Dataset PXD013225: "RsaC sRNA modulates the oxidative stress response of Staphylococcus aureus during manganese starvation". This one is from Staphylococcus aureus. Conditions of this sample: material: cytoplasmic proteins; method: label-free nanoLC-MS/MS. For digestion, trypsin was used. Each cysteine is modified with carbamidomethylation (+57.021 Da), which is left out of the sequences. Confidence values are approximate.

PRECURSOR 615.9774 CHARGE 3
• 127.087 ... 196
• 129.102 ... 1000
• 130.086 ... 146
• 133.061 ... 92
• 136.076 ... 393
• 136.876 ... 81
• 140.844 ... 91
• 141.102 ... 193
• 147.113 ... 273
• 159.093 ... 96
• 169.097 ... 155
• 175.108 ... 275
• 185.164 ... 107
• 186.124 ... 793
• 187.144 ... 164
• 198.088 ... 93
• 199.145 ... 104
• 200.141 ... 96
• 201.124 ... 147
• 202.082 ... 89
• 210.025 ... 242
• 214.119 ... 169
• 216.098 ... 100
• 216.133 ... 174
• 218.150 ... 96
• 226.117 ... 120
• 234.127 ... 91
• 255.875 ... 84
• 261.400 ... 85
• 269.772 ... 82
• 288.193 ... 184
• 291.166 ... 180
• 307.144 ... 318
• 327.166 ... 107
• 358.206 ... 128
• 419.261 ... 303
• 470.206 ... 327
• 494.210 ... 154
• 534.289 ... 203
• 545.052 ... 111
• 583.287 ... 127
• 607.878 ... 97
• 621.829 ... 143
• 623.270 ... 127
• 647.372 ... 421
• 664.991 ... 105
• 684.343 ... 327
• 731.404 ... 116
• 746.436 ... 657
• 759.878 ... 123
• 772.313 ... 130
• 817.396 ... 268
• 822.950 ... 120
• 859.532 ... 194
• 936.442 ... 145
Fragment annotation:
- 147.113: y1+ +K
- 291.166: y3+ +GS
- 419.261: y4+ +K
- 534.289: y5+ +D
- 647.372: y6+ +I
- 746.436: y7+ +V
- 859.532: y8+ +I
- 772.313: b6+
- 129.102: y1-H2O+
- 130.086: y1-NH3+
- 216.133: y2-H2O+
- 159.093: imm. W
Potential peptides:
  NPDQWMNTIVIDKGSK, 99%
Monoisotopic mass: 1844.9091 Da | Precursor mass error: +0.7 ppm | Explained intensity: 35% | Cleavages seen: 8 of 15 | Residues the ladder does not order: N1-M6, N7-T8, G14-S15